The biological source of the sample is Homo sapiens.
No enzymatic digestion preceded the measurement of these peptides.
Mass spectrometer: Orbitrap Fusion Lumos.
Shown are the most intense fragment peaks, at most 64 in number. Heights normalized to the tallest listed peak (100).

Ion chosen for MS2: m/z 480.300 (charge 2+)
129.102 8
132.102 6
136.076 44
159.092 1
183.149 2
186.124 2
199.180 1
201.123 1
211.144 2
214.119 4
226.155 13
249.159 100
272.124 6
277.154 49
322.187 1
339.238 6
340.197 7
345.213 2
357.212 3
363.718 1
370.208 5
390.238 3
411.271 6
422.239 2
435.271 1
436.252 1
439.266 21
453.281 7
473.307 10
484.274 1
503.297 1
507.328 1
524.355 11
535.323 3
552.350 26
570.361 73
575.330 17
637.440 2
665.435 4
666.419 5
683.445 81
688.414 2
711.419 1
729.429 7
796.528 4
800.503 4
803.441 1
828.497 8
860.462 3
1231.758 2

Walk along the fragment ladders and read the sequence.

The neutral mass calculated from the precursor m/z 480.300 and charge 2+ is 958.585 Da.

y ladder as read from the C-terminus, with water plus a proton (19.018) as the base:
y1 132.102: +113.084 = L/I
y3 345.213: +213.111 = perhaps G + R, or N + V (order unknown)
y4 473.307: +128.094 = K
y5 570.361: +97.054 = P
y6 683.445: +113.084 = L/I
y7 796.528: +113.083 = L/I
Last y -> MH+ (whole peptide): 163.06 = Y

With a proton (1.007) as the starting point, the b ladder from the N-terminus reads:
b2 277.154: +276.147 = perhaps L/I + Y (order unknown)
b3 390.238: +113.084 = L/I
b? 729.429: +339.191 = residues not identified by this step
b? 828.497: +99.068 = V
MH+ less water exceeds the last b ion by 113.09, corresponding to L/I

Joining the ladders at b 729.429 and y 345.213: 114.04 = N

The peptide comes out as YILPKNVL, calculated mass 958.585 Da. Note that the steps do not separate L from I.

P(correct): 99%
Explained peaks:
132.102	y(1)
136.076	imm(Y)
183.149	LP-CO internal
186.124	NV-CO internal
211.144	LP internal
214.119	NV internal
226.155	PK internal
249.159	a(2)
277.154	b(2)
339.238	LPK internal
340.197	PKN internal
345.213	y(3)
390.238	b(3)
439.266	PKNV internal
453.281	LPKN internal
473.307	y(4)
570.361	y(5)
666.419	y(6)-NH3
683.445	y(6)
711.419	b(6)-H2O
729.429	b(6)
796.528	y(7)
800.503	a(7)
828.497	b(7)
Likely interfering peptide: VGDIPGVRF (2+, m/z 480.27): b(3) 272.124, y(2) 322.187, y(5) 575.330, y(6) 688.414, y(7) 803.441, y(8) 860.462